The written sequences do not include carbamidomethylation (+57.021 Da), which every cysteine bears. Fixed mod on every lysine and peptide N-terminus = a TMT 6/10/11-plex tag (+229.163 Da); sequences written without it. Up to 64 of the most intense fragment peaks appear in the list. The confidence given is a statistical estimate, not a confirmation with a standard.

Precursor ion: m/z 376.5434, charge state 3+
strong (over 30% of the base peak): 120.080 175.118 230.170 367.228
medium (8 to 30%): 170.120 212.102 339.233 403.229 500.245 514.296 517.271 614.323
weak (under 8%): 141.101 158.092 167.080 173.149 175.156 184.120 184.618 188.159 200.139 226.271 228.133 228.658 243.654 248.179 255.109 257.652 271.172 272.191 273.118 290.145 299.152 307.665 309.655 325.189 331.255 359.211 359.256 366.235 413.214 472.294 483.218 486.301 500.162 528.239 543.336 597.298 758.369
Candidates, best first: {"HFPNIDR": 0.99}
Mods: only the fixed ones
Formula: C48[13C]4H79N14[15N]O13
Explained intensity: 80%
Backbone bonds with an ion: 6 of 6
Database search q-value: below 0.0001
Measured neutral mass: 1126.608 Da
Interpreted peaks: 120.080 imm F, 158.092 y1-NH3, 175.118 y1, 184.120 b1++, 200.139 int(NI-CO), 212.102 int(PN), 228.133 int(NI), 230.170 whole tag, 257.652 b2++, 273.118 y2-NH3, 290.145 y2, 299.152 y5-NH3++, 307.665 y5++, 339.233 a1, 367.228 b1, 403.229 y3, 486.301 a2, 500.245 y4-NH3, 514.296 b2, 517.271 y4, 597.298 y5-NH3, 614.323 y5

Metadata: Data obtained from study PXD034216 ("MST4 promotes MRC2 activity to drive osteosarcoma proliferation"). Sample source (organism): Homo sapiens. The sample: strain: SaOS-2; material: osteosarcoma cells; tmt mix: MST4 overexpression and empty vector control, three replicates each. Proteolysis: trypsin. Fragment spectra were generated by HCD and measured on Orbitrap Fusion.